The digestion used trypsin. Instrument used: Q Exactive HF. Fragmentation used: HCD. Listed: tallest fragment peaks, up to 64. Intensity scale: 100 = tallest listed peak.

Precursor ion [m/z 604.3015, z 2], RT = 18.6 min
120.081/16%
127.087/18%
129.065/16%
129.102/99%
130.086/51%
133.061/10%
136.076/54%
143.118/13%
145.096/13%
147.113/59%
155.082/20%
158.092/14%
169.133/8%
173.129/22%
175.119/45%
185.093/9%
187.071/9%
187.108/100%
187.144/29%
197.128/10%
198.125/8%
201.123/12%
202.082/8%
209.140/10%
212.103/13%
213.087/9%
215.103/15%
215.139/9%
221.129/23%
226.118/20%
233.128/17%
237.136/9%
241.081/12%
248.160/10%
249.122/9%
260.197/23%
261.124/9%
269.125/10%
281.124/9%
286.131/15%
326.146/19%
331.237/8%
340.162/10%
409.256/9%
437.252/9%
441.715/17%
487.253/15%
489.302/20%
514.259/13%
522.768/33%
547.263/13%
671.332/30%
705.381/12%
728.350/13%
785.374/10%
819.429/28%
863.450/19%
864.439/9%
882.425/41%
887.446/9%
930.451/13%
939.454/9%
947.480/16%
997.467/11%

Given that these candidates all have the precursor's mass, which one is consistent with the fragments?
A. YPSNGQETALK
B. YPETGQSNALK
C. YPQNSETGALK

Option C. Ion types: b and y; matched: 6 for A, 6 for B and 9 for C.

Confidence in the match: confident, 99%
Peak assignments: 129.102 y1-H2O, 130.086 y1-NH3, 136.076 imm(Y), 147.113 y1, 233.128 a2, 260.197 y2, 261.124 b2, 331.237 y3, 340.162 internal PQN, 489.302 y5, 514.259 y10-NH3^2, 522.768 y10^2, 705.381 y7, 819.429 y8, 930.451 y9-NH3, 947.480 y9